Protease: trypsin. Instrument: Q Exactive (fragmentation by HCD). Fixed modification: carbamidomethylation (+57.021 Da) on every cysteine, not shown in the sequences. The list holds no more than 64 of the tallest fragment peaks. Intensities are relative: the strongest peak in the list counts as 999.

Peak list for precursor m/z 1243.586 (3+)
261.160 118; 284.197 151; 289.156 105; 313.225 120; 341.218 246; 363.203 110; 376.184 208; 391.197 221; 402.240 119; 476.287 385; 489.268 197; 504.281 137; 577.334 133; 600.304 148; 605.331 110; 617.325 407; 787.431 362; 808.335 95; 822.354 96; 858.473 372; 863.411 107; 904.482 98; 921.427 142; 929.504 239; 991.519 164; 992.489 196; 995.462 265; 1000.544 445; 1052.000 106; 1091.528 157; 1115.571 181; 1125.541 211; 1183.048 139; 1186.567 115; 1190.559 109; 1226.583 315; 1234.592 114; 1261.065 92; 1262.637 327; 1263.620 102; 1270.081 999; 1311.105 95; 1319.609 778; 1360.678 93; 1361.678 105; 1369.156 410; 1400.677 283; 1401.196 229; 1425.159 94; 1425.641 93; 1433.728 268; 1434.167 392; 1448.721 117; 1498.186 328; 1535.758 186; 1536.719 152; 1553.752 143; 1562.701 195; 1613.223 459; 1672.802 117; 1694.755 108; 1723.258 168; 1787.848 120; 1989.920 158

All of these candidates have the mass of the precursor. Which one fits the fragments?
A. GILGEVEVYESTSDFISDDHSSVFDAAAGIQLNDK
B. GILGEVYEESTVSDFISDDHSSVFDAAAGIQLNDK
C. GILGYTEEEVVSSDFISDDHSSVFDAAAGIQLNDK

It is C, GILGYTEEEVVSSDFISDDHSSVFDAAAGIQLNDK. Matched ions (b and y): 23 for A, 23 for B and 33 for C.

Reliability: confident, 99%
Peak identities: 1270.08 -> y24^2; 1319.61 -> y25^2; 1613.22 -> y30^2; 1000.54 -> y10; 1369.16 -> y26^2; 617.33 -> y5; 476.29 -> a5; 858.47 -> y8; 787.43 -> y7; 1498.19 -> y28^2; 1262.64 -> y12; 1226.58 -> y23^2; 995.46 -> y19^2; 341.22 -> b4; 929.50 -> y9; 1125.54 -> y21^2; 376.18 -> y3; 489.27 -> y4; 1562.70 -> y29^2; 1535.76 -> y15; 1115.57 -> y11; 1723.26 -> y32^2; 1989.92 -> y19; 1091.53 -> b10; 284.20 -> b3; 600.30 -> y5-NH3; 1183.05 -> y22^2; 504.28 -> b5; 577.33 -> a6; 313.23 -> a4; 1787.85 -> y17; 261.16 -> int FI; 1672.80 -> y16; 1448.72 -> y14; 605.33 -> b6; 1694.76 -> y31^2; 863.41 -> b8; 1052.00 -> y20^2; 1311.11 -> y25-NH3^2; 1425.16 -> y27-NH3^2; 1261.07 -> y24-H2O^2